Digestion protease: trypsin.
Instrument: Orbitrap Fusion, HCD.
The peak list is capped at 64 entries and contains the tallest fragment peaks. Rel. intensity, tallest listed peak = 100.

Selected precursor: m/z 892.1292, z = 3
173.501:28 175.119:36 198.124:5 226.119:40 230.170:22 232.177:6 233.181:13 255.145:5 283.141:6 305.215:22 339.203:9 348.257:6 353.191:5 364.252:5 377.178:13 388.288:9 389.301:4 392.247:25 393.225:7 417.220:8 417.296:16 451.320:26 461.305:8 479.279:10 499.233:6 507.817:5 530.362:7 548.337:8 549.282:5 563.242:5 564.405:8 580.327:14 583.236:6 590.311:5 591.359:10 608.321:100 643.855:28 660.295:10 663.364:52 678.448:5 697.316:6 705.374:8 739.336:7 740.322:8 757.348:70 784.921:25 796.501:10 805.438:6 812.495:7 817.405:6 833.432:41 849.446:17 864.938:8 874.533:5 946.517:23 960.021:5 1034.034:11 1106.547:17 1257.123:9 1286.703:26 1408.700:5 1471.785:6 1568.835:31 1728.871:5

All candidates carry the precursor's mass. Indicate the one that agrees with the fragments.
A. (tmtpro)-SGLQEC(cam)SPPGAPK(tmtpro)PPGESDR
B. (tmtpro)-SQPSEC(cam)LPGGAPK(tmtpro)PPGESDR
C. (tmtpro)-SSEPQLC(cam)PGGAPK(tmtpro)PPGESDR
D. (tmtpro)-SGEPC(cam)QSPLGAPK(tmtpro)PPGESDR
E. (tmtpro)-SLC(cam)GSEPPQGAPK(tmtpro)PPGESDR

C, (tmtpro)-SSEPQLC(cam)PGGAPK(tmtpro)PPGESDR.

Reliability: 0.99
Peak identities: y_1 (175.119) | PQ-CO internal (198.124) | PQ internal (226.119) | PGGA internal (283.141) | intact tag (305.215) | PQL internal (339.203) | a_1 (364.252) | y_3 (377.178) | b_1 (392.247) | b_2 (479.279) | PQLC(cam) internal (499.233) | PK(tmtpro) internal (530.362) | y_5 (563.242) | a_3 (580.327) | PPGESD internal (583.236) | b_3-H2O (590.311) | b_3 (608.321) | y_9++ (643.855) | y_6 (660.295) | b_4 (705.374) | y_7-H2O (739.336) | y_7-NH3 (740.322) | y_7 (757.348) | y_13++ (784.921) | a_5 (805.438) | PGGAPK(tmtpro) internal (812.495) | b_5 (833.432) | y_14++ (864.938) | b_6 (946.517) | y_17++ (1034.034) | b_7 (1106.547) | y_9 (1286.703) | y_12 (1471.785) | y_13 (1568.835) | y_14 (1728.871)